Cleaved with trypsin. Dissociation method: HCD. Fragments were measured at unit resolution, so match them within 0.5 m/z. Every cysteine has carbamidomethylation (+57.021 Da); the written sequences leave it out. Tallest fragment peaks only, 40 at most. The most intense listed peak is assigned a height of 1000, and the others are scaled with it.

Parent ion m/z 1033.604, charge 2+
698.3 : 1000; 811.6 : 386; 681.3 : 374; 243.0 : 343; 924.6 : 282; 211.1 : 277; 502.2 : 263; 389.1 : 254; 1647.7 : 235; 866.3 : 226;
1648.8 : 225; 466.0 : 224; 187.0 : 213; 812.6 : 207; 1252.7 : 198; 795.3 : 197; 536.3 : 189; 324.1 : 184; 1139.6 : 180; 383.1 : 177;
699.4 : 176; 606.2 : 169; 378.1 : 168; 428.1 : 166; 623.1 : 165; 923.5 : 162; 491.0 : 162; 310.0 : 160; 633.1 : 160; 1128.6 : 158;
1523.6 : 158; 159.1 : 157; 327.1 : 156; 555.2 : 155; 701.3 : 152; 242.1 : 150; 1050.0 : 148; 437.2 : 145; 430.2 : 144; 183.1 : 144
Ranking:
1. TFQNPLIISQLLPVLNQK | confident
PTMs: none
Calculated mass: 2065.1936 Da
Intensity explained: 41%
Residues the ladder does not order: T1-N4, P5-L6, S9-Q10, P13-V14, N16-K18
Matched peaks: 389.1 = y3; 491.0 = b4; 502.2 = y4; 681.3 = y6-17; 698.3 = y6; 699.4 = y6 isotope; 701.3 = b6; 811.6 = y7; 812.6 = y7 isotope; 924.6 = y8; 1139.6 = y10; 1252.7 = y11